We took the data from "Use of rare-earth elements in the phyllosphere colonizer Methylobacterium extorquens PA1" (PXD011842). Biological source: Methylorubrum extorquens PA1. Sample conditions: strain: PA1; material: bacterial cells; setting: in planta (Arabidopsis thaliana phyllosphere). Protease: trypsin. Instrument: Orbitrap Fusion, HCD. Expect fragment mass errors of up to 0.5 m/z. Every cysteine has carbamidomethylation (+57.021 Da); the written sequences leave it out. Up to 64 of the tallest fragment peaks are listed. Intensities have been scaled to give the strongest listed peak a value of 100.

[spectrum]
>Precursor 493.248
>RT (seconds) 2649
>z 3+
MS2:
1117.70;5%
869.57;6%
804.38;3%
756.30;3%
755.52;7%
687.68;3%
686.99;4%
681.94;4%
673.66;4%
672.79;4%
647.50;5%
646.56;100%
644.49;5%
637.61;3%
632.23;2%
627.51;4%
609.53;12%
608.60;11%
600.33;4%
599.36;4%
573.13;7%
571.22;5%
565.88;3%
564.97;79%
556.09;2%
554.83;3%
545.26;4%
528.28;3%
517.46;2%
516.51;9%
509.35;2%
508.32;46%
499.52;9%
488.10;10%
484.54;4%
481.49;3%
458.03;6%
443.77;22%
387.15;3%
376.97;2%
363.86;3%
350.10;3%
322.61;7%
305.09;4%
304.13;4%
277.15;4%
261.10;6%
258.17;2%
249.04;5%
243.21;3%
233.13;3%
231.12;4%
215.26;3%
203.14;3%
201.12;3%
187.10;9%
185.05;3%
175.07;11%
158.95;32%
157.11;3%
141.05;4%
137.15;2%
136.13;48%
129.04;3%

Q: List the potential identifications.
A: DAYLELERPSER
Assignment confidence: 99%
Other contenders: none

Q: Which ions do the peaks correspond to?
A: 136.13 = immonium Y | 157.11 = y1-H2O | 158.95 = a2 | 175.07 = y1 | 187.10 = b2 | 304.13 = y2 | 350.10 = b3 | 387.15 = y6++ | 443.77 = y7++ | 488.10 = y4 | 499.52 = y8-H2O++ | 508.32 = y8++ | 564.97 = y9++ | 644.49 = y5 | 646.56 = y10++ | 681.94 = y11++

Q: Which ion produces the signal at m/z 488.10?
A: m/z 488.10 is identified as y4, representing the last 4 residues (PSER), charge 1+.

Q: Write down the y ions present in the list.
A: y1, y2, y4, y5, y6, y7, y8, y9, y10 and y11.

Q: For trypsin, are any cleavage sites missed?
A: Count: 0.